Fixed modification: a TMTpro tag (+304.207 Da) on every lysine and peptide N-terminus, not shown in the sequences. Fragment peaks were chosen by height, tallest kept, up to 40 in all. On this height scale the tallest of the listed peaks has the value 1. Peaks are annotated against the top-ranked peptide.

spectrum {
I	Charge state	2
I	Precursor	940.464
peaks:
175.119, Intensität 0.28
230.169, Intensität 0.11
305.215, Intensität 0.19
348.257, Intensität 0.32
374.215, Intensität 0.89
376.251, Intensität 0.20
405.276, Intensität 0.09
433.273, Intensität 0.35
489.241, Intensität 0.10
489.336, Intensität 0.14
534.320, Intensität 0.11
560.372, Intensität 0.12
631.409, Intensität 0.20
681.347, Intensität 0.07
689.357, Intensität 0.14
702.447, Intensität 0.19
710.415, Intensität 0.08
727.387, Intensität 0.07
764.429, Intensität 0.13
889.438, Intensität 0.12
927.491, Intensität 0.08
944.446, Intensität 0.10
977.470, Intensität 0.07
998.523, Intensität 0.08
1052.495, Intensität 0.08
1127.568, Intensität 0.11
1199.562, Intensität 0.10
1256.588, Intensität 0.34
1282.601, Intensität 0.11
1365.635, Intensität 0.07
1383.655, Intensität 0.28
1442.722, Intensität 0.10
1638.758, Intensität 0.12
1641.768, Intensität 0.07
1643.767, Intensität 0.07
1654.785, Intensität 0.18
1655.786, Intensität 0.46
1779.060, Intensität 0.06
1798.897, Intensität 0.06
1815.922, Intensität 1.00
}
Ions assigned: y1 (175.119), cleaved tag (305.215), y3 (374.215), a1 (405.276), b1 (433.273), y4 (489.241), b2 (534.320), y6 (689.357), b4-CH4SO (764.429), y8 (889.438), b5-CH4SO (927.491), b6-CH4SO (998.523), y9 (1052.495), b7-CH4SO (1127.568), y10 (1199.562), y11-CH4SO (1282.601), y12-CH4SO (1383.655)
Candidate peptides:
1. QTM[Oxidation]FYAEVTDAQR, probability 99%
PTMs: oxidation on M3 | Chemical formula: C75[13C]7H127N19[15N]2O27S | Source protein: Uridine diphosphate glucose pyrophosphatase NUDT14 (Nudt14, Q9D142) | Position in protein: 153-165 | Protein's organism: Mus musculus | Order not fixed by the main ion series: A6-E7, V8-T9, A11-Q12

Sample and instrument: The sample was obtained from Mus musculus. Sample details: strain: C57BL/6J; genotype: wild type; mixed in run: ages 6, 15, 24 and 30 months. Digestion protease: trypsin. Acquisition was done on Orbitrap Fusion Lumos.